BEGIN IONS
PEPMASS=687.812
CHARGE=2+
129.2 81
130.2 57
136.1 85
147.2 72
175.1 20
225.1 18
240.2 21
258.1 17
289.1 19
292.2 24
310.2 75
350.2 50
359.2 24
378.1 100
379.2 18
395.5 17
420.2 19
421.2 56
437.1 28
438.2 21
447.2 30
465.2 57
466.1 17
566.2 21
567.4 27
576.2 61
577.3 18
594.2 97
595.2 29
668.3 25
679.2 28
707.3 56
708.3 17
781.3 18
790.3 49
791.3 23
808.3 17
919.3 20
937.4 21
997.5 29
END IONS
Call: [Ammonia-loss]-QEHSELTEQYK (0.99)
Mods: ammonia loss on the N-terminus; Theoretical neutral mass: 1373.6099 Da; Share of listed intensity explained: 84%; Protein: Calcium-binding and coiled-coil domain-containing protein 1 (Calcoco1, Q8CGU1); Residues: 193-203; Order taken from the database: Q1-H3
Annotated peaks: 129.2 (y(1)-H2O); 136.1 (Y immonium); 147.2 (y(1)); 292.2 (y(2)-H2O); 310.2 (y(2)); 350.2 (a(3)); 378.1 (b(3)); 379.2 (b(3) M+1); 420.2 (y(3)-H2O); 421.2 (y(3)-NH3); 437.1 (a(4)); 438.2 (y(3)); 447.2 (b(4)-H2O); 465.2 (b(4)); 466.1 (b(4) M+1); 566.2 (a(5)); 567.4 (y(4)); 576.2 (b(5)-H2O); 577.3 (b(5)-H2O M+1); 594.2 (b(5)); 595.2 (b(5) M+1); 668.3 (y(5)); 707.3 (b(6)); 708.3 (b(6) M+1); 781.3 (y(6)); 790.3 (b(7)-H2O); 808.3 (b(7)); 919.3 (b(8)-H2O); 937.4 (b(8)); 997.5 (y(8))

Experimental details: Organism: Mus musculus. What were the spectra measured on? Orbitrap Fusion Lumos. Fragment m/z values are accurate only to about 0.5.